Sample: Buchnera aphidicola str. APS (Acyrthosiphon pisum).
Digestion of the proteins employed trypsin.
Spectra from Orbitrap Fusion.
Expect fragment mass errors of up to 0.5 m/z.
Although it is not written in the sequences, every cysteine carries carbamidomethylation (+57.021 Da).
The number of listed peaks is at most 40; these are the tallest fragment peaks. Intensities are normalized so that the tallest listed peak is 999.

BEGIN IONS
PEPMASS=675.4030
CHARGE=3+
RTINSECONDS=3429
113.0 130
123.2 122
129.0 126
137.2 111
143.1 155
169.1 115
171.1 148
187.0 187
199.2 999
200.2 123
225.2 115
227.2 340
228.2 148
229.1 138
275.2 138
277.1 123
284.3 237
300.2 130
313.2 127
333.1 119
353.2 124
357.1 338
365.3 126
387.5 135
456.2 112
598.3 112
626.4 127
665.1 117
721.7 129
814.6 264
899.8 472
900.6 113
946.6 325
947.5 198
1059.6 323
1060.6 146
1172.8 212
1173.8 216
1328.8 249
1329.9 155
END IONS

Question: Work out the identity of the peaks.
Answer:
mz,ion
275.2,y2+
946.6,y8+
1059.6,y9+
1172.8,y10+
1328.8,y12+
665.1,y12++
721.7,y13++
814.6,y15++
899.8,y17++
227.2,b2+
284.3,b3+
199.2,a2+
947.5,y8+ iso1
1060.6,y9+ iso1
1329.9,y12+ iso1

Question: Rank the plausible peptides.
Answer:
#1 IIGIGEIGVLISDELNIKK (99%)